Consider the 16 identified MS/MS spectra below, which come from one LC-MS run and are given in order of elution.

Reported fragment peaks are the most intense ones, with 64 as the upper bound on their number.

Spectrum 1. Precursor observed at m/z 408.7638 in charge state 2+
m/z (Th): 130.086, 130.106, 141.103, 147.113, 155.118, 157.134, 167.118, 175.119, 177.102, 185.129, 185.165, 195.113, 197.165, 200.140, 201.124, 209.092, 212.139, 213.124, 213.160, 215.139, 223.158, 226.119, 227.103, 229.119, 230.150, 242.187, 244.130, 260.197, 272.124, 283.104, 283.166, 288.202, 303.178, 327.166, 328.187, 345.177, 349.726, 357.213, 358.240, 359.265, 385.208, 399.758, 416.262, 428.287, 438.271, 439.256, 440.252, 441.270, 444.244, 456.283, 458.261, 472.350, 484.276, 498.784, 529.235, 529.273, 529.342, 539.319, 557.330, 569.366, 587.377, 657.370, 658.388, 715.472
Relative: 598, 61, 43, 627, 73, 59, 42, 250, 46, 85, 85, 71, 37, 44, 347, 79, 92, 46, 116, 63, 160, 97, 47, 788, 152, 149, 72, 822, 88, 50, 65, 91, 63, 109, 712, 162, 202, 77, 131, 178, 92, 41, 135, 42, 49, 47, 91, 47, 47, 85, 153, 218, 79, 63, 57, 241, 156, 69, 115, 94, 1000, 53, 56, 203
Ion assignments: 147.113 = y1 | 260.197 = y2 | 359.265 = y3 | 472.350 = y4 | 587.377 = y5 | 715.472 = y6 | 358.240 = y6++ | 230.150 = b2 | 345.177 = b3 | 458.261 = b4 | 557.330 = b5 | 130.086 = y1-NH3 | 242.187 = y2-H2O | 569.366 = y5-H2O | 349.726 = y6-NH3++ | 212.139 = b2-H2O | 213.124 = b2-NH3 | 327.166 = b3-H2O | 440.252 = b4-H2O | 539.319 = b5-H2O | 399.758 = prec-H2O++ | 185.165 = internal LV-CO | 201.124 = internal DL-CO | 213.160 = internal LV | 229.119 = internal DL | 244.130 = internal KD | 328.187 = internal DLV | 357.213 = internal KDL | 441.270 = internal DLVL | 456.283 = internal KDLV
First choice: TKDLVLK
ID confidence: 0.99
Precursor mass error: +1.7 ppm
Explained intensity: 74%
Bond coverage: 6 of 6
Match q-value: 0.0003
Protein's organism: Cajanus cajan

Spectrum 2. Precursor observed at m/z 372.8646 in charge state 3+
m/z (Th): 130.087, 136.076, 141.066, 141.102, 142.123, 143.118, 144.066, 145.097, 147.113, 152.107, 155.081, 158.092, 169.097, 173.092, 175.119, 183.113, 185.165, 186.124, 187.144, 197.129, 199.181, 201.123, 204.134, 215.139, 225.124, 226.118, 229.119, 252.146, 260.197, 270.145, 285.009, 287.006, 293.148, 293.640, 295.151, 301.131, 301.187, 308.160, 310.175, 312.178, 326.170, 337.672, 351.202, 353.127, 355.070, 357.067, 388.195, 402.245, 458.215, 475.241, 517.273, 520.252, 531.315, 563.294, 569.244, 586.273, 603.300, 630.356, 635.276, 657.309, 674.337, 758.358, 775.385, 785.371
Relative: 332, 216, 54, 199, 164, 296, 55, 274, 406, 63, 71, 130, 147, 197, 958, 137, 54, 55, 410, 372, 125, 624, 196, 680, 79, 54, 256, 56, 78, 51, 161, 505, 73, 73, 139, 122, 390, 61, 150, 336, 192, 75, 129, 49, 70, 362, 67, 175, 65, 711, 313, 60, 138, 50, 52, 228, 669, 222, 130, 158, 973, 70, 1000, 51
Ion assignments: 175.119 = y1 | 312.178 = y2 | 475.241 = y3 | 603.300 = y4 | 674.337 = y5 | 337.672 = y5++ | 775.385 = y6 | 388.195 = y6++ | 229.119 = b2 | 158.092 = y1-NH3 | 295.151 = y2-NH3 | 458.215 = y3-NH3 | 586.273 = y4-NH3 | 293.640 = y4-NH3++ | 657.309 = y5-NH3 | 758.358 = y6-NH3 | 201.123 = a2 | 145.097 = internal TA-CO | 155.081 = internal TA-H2O | 173.092 = internal TA | 187.144 = internal LT-CO | 197.129 = internal LT-H2O | 215.139 = internal LT | 301.131 = internal YH | 136.076 = imm(Y)
First choice: VELTAQYHR
ID confidence: 0.99
Precursor mass error: -0.3 ppm
Explained intensity: 60%
Bond coverage: 7 of 8
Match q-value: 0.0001
Protein's organism: Cajanus cajan

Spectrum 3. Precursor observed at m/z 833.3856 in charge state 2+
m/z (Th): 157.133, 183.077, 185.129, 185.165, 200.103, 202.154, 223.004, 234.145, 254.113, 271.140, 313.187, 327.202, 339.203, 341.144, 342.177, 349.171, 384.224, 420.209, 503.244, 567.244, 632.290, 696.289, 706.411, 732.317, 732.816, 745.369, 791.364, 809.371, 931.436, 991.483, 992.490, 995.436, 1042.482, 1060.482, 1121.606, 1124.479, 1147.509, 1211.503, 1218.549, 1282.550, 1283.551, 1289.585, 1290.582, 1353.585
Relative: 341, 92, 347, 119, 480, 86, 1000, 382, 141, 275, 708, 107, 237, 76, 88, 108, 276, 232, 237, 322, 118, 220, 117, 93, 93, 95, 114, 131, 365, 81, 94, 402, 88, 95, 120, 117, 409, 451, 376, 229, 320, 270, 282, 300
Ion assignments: 234.145 = y2 | 349.171 = y3 | 420.209 = y4 | 567.244 = y5 | 696.289 = y6 | 809.371 = y7 | 995.436 = y9 | 1124.479 = y10 | 1211.503 = y11 | 1282.550 = y12 | 1353.585 = y13 | 185.129 = b2 | 313.187 = b3 | 384.224 = b4 | 503.244 = y5-CH4SO | 632.290 = y6-CH4SO | 745.369 = y7-CH4SO | 791.364 = y7-H2O | 931.436 = y9-CH4SO | 1060.482 = y10-CH4SO | 1147.509 = y11-CH4SO | 1218.549 = y12-CH4SO | 1289.585 = y13-CH4SO | 732.317 = y14-H2O++ | 732.816 = y14-NH3++ | 157.133 = a2 | 200.103 = internal AQ | 271.140 = internal AQA | 342.177 = internal AQAA | 1283.551 = y12 isotope | 1290.582 = y13-CH4SO isotope
First choice: LAQAASEGELEM[Oxidation]ADSK
ID confidence: 0.99
Precursor mass error: +0.2 ppm
Explained intensity: 78%
Bond coverage: 12 of 15
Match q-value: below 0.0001
Protein's organism: Cajanus cajan

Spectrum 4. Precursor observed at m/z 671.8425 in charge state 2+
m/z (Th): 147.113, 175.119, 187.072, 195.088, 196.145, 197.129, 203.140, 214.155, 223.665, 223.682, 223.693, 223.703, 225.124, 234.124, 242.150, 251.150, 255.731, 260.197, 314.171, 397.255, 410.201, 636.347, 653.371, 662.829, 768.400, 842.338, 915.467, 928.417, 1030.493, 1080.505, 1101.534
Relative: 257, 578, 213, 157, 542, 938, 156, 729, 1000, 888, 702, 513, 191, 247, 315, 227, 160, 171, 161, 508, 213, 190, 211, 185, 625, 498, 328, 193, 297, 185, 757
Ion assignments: 147.113 = y1 | 260.197 = y2 | 397.255 = y3 | 653.371 = y5 | 768.400 = y6 | 915.467 = y7 | 1030.493 = y8 | 1101.534 = y9 | 242.150 = b2 | 636.347 = y5-NH3 | 225.124 = b2-NH3 | 410.201 = b4-H2O | 928.417 = b8-H2O | 214.155 = a2 | 662.829 = prec-H2O++ | 187.072 = internal AD | 251.150 = internal HI
First choice: QLADFDQQHIK
ID confidence: 0.99
Precursor mass error: +2.0 ppm
Explained intensity: 45%
Bond coverage: 8 of 10
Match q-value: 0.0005
Protein's organism: Cajanus cajan

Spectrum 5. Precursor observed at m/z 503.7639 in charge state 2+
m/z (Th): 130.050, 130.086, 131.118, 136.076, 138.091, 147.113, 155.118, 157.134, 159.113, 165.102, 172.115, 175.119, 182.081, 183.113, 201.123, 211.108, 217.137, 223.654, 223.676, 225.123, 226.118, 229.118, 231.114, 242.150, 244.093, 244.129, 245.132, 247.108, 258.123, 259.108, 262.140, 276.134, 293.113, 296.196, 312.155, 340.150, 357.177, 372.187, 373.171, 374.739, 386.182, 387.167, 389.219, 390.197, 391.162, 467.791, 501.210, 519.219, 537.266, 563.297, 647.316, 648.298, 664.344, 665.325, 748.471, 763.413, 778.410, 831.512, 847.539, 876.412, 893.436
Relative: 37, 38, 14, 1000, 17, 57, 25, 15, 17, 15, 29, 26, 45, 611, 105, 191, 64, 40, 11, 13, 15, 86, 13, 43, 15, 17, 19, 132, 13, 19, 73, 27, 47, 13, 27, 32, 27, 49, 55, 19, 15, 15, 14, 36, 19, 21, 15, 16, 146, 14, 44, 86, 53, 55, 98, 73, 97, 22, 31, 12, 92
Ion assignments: 147.113 = y1 | 262.140 = y2 | 390.197 = y3 | 537.266 = y4 | 665.325 = y5 | 778.410 = y6 | 893.436 = y7 | 229.118 = b2 | 130.086 = y1-NH3 | 244.129 = y2-H2O | 372.187 = y3-H2O | 373.171 = y3-NH3 | 647.316 = y5-H2O | 648.298 = y5-NH3 | 876.412 = y7-NH3 | 211.108 = b2-H2O | 201.123 = a2 | 357.177 = internal DIQ | 389.219 = internal IQF | 391.162 = internal FQD | 519.219 = internal QFQD
First choice: LDIQFQDK
ID confidence: 0.99
Precursor mass error: +0.1 ppm
Explained intensity: 32%
Bond coverage: 7 of 7
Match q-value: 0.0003
Protein's organism: Cajanus cajan

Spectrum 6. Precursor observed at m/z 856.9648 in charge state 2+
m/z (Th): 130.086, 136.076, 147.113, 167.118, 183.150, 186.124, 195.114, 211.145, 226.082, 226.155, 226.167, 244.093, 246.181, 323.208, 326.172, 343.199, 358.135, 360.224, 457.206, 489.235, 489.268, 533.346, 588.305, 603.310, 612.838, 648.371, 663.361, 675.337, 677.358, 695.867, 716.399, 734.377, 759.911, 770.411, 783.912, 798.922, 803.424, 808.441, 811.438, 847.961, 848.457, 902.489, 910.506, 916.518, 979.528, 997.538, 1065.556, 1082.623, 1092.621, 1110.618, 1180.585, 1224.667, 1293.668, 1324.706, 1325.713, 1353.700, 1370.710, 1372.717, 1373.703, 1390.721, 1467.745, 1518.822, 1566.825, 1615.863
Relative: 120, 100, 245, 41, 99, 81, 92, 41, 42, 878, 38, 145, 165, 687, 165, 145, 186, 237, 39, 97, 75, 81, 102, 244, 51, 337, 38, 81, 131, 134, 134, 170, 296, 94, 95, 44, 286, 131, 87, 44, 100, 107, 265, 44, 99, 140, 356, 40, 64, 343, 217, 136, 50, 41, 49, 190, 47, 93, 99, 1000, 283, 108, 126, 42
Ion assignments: 147.113 = y1 | 246.181 = y2 | 360.224 = y3 | 489.268 = y4 | 603.310 = y5 | 716.399 = y6 | 803.424 = y7 | 902.489 = y8 | 1065.556 = y9 | 1180.585 = y10 | 1293.668 = y11 | 1390.721 = y12 | 695.867 = y12++ | 1518.822 = y13 | 759.911 = y13++ | 1615.863 = y14 | 808.441 = y14++ | 195.114 = b2 | 323.208 = b3 | 533.346 = b5 | 648.371 = b6 | 811.438 = b7 | 910.506 = b8 | 997.538 = b9 | 1110.618 = b10 | 1224.667 = b11 | 612.838 = b11++ | 1353.700 = b12 | 677.358 = b12++ | 1467.745 = b13 | 734.377 = b13++ | 1566.825 = b14 | 783.912 = b14++ | 130.086 = y1-NH3 | 343.199 = y3-NH3 | 1372.717 = y12-H2O | 1373.703 = y12-NH3 | 979.528 = b9-H2O | 1092.621 = b10-H2O | 167.118 = a2 | 1082.623 = a10 | 1325.713 = a12 | 847.961 = prec-H2O++ | 848.457 = prec-NH3++ | 183.150 = internal PL-CO | 211.145 = internal PL | 226.082 = internal NE-H2O | 226.155 = internal PK | 244.093 = internal NE | 326.172 = internal PLD | 358.135 = internal NEN | 457.206 = internal NENV | 489.235 = internal PLDY | 588.305 = internal PLDYV | 675.337 = internal PLDYVS | 136.076 = imm(Y)
First choice: PPKPLDYVSINENVK
ID confidence: 0.99
Precursor mass error: +0.3 ppm
Explained intensity: 96%
Bond coverage: 14 of 14
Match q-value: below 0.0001
Protein's organism: Cajanus cajan

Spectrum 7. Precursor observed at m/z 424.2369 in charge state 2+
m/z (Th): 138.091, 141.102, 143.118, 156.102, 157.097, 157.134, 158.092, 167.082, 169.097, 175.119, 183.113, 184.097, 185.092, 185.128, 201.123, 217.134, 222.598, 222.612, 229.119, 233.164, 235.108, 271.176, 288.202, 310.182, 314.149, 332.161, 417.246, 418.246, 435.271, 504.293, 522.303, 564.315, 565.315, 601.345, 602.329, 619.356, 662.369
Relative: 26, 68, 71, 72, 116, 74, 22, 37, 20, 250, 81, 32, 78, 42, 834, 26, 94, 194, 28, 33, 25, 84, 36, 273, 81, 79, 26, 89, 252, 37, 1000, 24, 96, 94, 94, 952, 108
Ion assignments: 175.119 = y1 | 288.202 = y2 | 435.271 = y3 | 522.303 = y4 | 619.356 = y5 | 310.182 = y5++ | 229.119 = b2 | 158.092 = y1-NH3 | 271.176 = y2-NH3 | 418.246 = y3-NH3 | 504.293 = y4-H2O | 601.345 = y5-H2O | 602.329 = y5-NH3 | 201.123 = a2 | 157.097 = internal PS-CO | 167.082 = internal PS-H2O | 185.092 = internal PS | 235.108 = internal SF | 314.149 = internal PSF-H2O | 332.161 = internal PSF
First choice: DLPSFIR
ID confidence: 0.85
Close rivals: DIPSFIR (0.10)
The sequence fits with Ile and with Leu.
Precursor mass error: -0.8 ppm
Explained intensity: 80%
Bond coverage: 5 of 6
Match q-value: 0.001

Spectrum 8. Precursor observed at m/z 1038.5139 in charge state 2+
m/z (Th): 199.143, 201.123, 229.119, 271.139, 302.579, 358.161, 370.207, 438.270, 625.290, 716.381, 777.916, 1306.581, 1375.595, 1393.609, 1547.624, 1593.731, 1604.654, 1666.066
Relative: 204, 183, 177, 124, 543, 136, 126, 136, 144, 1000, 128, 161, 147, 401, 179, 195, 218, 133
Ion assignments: 716.381 = y6 | 1306.581 = y11 | 1393.609 = y12 | 1593.731 = y14 | 199.143 = b2 | 370.207 = b4 | 1375.595 = y12-H2O | 201.123 = internal IS | 229.119 = internal VE | 271.139 = internal VGN
First choice: VVGNISISC[Carbamidomethyl]SVEDPIETEK
ID confidence: 0.90
Precursor mass error: +1.9 ppm
Explained intensity: 63%
Bond coverage: 6 of 18
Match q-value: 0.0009
Protein's organism: Cajanus cajan

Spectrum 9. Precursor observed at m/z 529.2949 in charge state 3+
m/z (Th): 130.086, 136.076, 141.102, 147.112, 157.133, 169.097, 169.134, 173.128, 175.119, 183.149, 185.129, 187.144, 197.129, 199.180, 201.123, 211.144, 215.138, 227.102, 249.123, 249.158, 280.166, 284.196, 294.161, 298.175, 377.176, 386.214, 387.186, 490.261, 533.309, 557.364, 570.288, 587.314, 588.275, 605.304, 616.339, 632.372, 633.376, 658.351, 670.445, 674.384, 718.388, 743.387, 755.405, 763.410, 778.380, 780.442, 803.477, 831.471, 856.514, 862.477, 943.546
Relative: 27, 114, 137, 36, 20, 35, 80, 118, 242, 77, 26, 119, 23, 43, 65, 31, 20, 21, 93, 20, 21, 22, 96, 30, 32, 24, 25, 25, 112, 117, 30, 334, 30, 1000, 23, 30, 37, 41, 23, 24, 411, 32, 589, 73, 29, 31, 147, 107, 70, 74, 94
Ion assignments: 175.119 = y1 | 377.176 = y3 | 490.261 = y4 | 587.314 = y5 | 294.161 = y5++ | 658.351 = y6 | 755.405 = y7 | 605.304 = b5 | 718.388 = b6 | 831.471 = b7 | 570.288 = y5-NH3 | 588.275 = b5-NH3 | 803.477 = a7 | 141.102 = internal PA-CO | 169.097 = internal PA | 173.128 = internal LS-CO | 183.149 = internal IP-CO | 201.123 = internal LS | 211.144 = internal IP | 280.166 = internal PLS-H2O | 298.175 = internal PLS | 136.076 = imm(Y)
First choice: RIYGDIIPAPLSDR
ID confidence: 0.99
Precursor mass error: +0.3 ppm
Explained intensity: 73%
Bond coverage: 8 of 13
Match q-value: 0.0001
Protein's organism: Cajanus cajan

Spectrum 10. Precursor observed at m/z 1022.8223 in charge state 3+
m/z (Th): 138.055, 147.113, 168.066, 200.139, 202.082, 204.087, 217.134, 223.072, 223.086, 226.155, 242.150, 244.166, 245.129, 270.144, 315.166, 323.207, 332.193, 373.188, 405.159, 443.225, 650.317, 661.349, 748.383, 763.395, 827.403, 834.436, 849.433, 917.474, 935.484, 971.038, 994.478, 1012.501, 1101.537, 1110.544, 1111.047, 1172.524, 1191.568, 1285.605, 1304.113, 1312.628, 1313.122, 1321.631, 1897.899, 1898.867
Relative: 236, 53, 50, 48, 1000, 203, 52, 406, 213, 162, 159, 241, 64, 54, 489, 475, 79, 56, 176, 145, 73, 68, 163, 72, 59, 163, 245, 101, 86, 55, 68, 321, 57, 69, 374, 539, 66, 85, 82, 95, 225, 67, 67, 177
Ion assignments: 147.113 = y1 | 244.166 = y2 | 661.349 = y7 | 748.383 = y8 | 849.433 = y9 | 1012.501 = y10 | 1172.524 = y11 | 1285.605 = y12 | 1897.899 = y18 | 1110.544 = y21++ | 1312.628 = y24++ | 202.082 = b2 | 315.166 = b3 | 443.225 = b4 | 226.155 = y2-H2O | 994.478 = y10-H2O | 1101.537 = y21-H2O++ | 1304.113 = y24-NH3++ | 217.134 = internal PF-CO | 242.150 = internal LQ | 245.129 = internal PF | 323.207 = internal PPK | 373.188 = internal QPF | 405.159 = internal PFC[Carbamidomethyl] | 650.317 = internal PPKPDD | 1313.122 = y24++ isotope
First choice: SNLQPFC[Carbamidomethyl]PPKPDDIATIC[Carbamidomethyl]YTSGTTGTPK
ID confidence: 0.90
Precursor mass error: -0.8 ppm
Explained intensity: 68%
Bond coverage: 13 of 27
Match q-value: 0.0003
Protein's organism: Cajanus cajan

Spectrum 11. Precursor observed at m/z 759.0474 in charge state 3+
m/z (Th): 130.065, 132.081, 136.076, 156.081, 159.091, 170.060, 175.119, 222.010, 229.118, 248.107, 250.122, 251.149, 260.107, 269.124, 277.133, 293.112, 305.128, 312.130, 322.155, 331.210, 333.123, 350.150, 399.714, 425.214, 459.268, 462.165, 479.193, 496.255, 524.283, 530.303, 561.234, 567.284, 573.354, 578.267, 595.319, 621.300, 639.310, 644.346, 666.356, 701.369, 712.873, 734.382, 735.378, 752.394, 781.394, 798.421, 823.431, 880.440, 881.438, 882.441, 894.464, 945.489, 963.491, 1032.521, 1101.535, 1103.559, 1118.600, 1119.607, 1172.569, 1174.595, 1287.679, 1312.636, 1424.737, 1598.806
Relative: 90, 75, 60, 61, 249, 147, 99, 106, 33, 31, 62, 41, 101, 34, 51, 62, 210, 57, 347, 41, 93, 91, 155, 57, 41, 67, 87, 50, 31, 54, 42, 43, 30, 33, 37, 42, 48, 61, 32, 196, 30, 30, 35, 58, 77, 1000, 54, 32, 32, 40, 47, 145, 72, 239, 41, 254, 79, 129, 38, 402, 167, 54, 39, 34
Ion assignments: 175.119 = y1 | 331.210 = y3 | 459.268 = y4 | 530.303 = y5 | 644.346 = y6 | 701.369 = y7 | 798.421 = y8 | 399.714 = y8++ | 945.489 = y9 | 1032.521 = y10 | 1103.559 = y11 | 1174.595 = y12 | 1287.679 = y13 | 1424.737 = y14 | 712.873 = y14++ | 1598.806 = y16 | 963.491 = y19++ | 350.150 = b2 | 479.193 = b3 | 1101.535 = b9 | 1172.569 = b10 | 781.394 = y8-NH3 | 1312.636 = b12-H2O | 322.155 = a2 | 229.118 = internal EV | 251.149 = internal HL | 269.124 = internal PGN | 293.112 = internal YE | 312.130 = internal SSH | 425.214 = internal SSHL | 136.076 = imm(Y) | 159.091 = imm(W)
First choice: WYEVVSSHLAASFPGNAQGVR
ID confidence: 0.99
Precursor mass error: +1.0 ppm
Explained intensity: 68%
Bond coverage: 16 of 20
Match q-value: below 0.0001
Protein's organism: Cajanus cajan

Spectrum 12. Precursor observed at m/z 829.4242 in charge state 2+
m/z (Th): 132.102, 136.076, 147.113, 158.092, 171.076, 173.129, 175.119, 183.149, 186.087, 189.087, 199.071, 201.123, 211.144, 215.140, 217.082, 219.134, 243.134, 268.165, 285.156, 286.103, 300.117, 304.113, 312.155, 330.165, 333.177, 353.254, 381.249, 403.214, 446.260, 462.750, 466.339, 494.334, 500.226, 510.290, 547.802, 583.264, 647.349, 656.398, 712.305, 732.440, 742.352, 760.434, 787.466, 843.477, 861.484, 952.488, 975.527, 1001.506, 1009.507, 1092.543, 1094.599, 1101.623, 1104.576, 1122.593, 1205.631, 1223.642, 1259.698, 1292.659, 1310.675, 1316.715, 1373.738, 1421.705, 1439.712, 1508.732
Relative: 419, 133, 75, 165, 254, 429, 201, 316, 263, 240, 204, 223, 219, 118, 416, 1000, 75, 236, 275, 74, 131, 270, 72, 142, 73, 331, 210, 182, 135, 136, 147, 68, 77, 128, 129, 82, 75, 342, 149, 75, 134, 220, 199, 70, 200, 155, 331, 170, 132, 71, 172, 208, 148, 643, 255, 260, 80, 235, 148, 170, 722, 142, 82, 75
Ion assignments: 132.102 = y1 | 219.134 = y2 | 268.165 = b3 | 381.249 = b4 | 494.334 = b5 | 760.434 = b7 | 861.484 = b8 | 975.527 = b9 | 1122.593 = b10 | 1223.642 = b11 | 1310.675 = b12 | 1439.712 = b13 | 201.123 = y2-H2O | 330.165 = y3-H2O | 843.477 = b8-H2O | 1104.576 = b10-H2O | 1205.631 = b11-H2O | 1292.659 = b12-H2O | 1421.705 = b13-H2O | 1508.732 = b14-H2O | 353.254 = a4 | 466.339 = a5 | 732.440 = a7 | 1094.599 = a10 | 286.103 = internal SES-H2O | 304.113 = internal SES | 500.226 = internal HTNF
First choice: LGPLLEHTNFTSESI
ID confidence: 0.99
Precursor mass error: -1.2 ppm
Explained intensity: 47%
Bond coverage: 11 of 14
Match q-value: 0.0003
Protein's organism: Cajanus cajan

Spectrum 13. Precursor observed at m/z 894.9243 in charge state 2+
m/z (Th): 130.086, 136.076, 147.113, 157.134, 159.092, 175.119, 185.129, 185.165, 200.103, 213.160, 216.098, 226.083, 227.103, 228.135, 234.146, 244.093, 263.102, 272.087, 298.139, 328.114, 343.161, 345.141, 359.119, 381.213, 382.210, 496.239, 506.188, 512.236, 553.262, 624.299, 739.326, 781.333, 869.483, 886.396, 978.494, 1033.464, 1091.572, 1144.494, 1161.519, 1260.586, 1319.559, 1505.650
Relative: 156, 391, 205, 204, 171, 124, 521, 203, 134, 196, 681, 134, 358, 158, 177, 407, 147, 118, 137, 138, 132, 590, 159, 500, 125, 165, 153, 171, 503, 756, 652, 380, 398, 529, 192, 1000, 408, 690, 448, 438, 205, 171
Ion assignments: 147.113 = y1 | 234.146 = y2 | 381.213 = y3 | 496.239 = y4 | 553.262 = y5 | 624.299 = y6 | 739.326 = y7 | 886.396 = y8 | 1033.464 = y9 | 1161.519 = y10 | 1260.586 = y11 | 185.129 = b2 | 130.086 = y1-NH3 | 1144.494 = y10-NH3 | 382.210 = b4-H2O | 512.236 = b5-NH3 | 157.134 = a2 | 216.098 = internal TN | 226.083 = internal NE-H2O | 228.135 = internal VQ | 244.093 = internal NE | 263.102 = internal FD | 343.161 = internal NEV | 345.141 = internal TNE | 359.119 = internal DAGD
First choice: LATNEVQFFDAGDFSK
ID confidence: 0.99
Precursor mass error: -1.4 ppm
Explained intensity: 71%
Bond coverage: 12 of 15
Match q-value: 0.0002
Protein's organism: Cajanus cajan

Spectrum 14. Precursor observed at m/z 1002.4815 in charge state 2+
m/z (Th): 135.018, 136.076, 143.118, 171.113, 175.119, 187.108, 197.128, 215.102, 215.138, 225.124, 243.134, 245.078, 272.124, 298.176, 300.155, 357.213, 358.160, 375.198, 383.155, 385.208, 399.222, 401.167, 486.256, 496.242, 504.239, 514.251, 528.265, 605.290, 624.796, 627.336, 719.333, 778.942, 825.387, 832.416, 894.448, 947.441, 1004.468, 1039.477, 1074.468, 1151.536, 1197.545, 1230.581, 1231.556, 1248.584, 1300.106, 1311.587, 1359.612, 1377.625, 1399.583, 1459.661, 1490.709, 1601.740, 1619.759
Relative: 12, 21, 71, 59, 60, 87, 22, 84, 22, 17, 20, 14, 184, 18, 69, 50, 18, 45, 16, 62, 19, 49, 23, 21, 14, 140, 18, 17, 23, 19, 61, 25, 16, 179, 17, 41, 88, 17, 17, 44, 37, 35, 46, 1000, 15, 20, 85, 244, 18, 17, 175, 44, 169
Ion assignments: 175.119 = y1 | 375.198 = y3 | 504.239 = y4 | 605.290 = y5 | 719.333 = y6 | 832.416 = y7 | 947.441 = y8 | 1004.468 = y9 | 1151.536 = y10 | 1248.584 = y11 | 624.796 = y11++ | 1377.625 = y12 | 1490.709 = y13 | 1619.759 = y14 | 215.102 = b2 | 272.124 = b3 | 385.208 = b4 | 514.251 = b5 | 627.336 = b6 | 1230.581 = y11-H2O | 1231.556 = y11-NH3 | 1359.612 = y12-H2O | 1601.740 = y14-H2O | 496.242 = b5-H2O | 187.108 = a2 | 357.213 = a4 | 486.256 = a5 | 143.118 = internal GI-CO | 171.113 = internal GI | 215.138 = internal IE-CO | 225.124 = internal IE-H2O | 243.134 = internal IE | 300.155 = internal GIE | 399.222 = internal VGIE
First choice: DVGIEIEPFGDLNTEAER
ID confidence: 0.99
Precursor mass error: +0.0 ppm
Explained intensity: 90%
Bond coverage: 15 of 17
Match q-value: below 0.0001
Protein's organism: Cajanus cajan

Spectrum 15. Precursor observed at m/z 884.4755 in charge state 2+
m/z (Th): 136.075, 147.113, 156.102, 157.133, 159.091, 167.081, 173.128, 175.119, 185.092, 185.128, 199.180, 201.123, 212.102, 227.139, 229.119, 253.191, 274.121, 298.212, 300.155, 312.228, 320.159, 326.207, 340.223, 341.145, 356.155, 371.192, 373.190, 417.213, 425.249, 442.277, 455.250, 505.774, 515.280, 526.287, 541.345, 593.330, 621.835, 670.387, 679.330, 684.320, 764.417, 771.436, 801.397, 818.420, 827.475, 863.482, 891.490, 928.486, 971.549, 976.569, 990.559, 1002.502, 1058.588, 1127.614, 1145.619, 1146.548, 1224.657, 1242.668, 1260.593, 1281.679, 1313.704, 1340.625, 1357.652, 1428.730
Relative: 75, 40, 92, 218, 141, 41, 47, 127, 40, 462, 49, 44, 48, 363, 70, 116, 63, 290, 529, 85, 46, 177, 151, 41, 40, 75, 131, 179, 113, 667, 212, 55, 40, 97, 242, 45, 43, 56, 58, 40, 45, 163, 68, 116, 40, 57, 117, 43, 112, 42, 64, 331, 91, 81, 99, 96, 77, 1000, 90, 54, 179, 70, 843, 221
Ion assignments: 175.119 = y1 | 818.420 = y6 | 1002.502 = y8 | 1146.548 = y10 | 1260.593 = y11 | 1357.652 = y12 | 679.330 = y12++ | 185.128 = b2 | 298.212 = b3 | 801.397 = y6-NH3 | 1340.625 = y12-NH3 | 157.133 = a2 | 356.155 = internal PNGS | 136.075 = imm(Y)
First choice: LALLPNGSPSGLFYYR
ID confidence: 0.99
Precursor mass error: +0.5 ppm
Explained intensity: 30%
Bond coverage: 8 of 15
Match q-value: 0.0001
Protein's organism: Cajanus cajan

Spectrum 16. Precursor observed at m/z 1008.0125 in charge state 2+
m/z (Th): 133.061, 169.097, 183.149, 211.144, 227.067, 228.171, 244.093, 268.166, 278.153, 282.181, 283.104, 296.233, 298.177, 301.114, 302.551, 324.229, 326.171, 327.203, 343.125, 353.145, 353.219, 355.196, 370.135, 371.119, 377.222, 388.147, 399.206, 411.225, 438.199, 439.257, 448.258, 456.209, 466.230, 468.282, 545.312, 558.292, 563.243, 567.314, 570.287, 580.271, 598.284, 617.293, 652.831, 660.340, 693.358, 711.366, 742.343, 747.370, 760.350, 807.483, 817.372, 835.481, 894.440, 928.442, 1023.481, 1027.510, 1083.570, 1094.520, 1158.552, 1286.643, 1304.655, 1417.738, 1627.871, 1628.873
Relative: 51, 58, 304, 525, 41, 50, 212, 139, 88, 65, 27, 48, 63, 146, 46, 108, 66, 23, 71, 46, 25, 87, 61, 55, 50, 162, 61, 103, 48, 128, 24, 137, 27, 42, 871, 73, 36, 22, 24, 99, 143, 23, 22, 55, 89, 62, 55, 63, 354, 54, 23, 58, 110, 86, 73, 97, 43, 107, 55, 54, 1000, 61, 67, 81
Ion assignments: 278.153 = y2 | 377.222 = y3 | 448.258 = y4 | 545.312 = y5 | 660.340 = y6 | 747.370 = y7 | 894.440 = y8 | 1023.481 = y9 | 1094.520 = y10 | 1304.655 = y12 | 652.831 = y12++ | 1417.738 = y13 | 1627.871 = y15 | 244.093 = b2 | 301.114 = b3 | 388.147 = b4 | 598.284 = b6 | 711.366 = b7 | 1286.643 = y12-H2O | 227.067 = b2-NH3 | 283.104 = b3-H2O | 370.135 = b4-H2O | 371.119 = b4-NH3 | 580.271 = b6-H2O | 693.358 = b7-H2O | 570.287 = a6 | 169.097 = internal PA | 183.149 = internal PL-CO | 211.144 = internal PL | 268.166 = internal PAV | 282.181 = internal PLA | 298.177 = internal SPL | 324.229 = internal PLI | 355.196 = internal GSPL | 399.206 = internal PAVM | 411.225 = internal PLAE | 558.292 = internal PLAEF | 1628.873 = y15 isotope
First choice: DQGSPLIPLAEFSDPAVMK
ID confidence: 0.99
Precursor mass error: +1.1 ppm
Explained intensity: 76%
Bond coverage: 14 of 18
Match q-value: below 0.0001
Protein's organism: Cajanus cajan

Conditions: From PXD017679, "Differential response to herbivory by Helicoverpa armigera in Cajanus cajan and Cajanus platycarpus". The material is from Cajanus cajan. Sample details: material: leaf. The proteins had been digested by trypsin. Run on Q Exactive HF.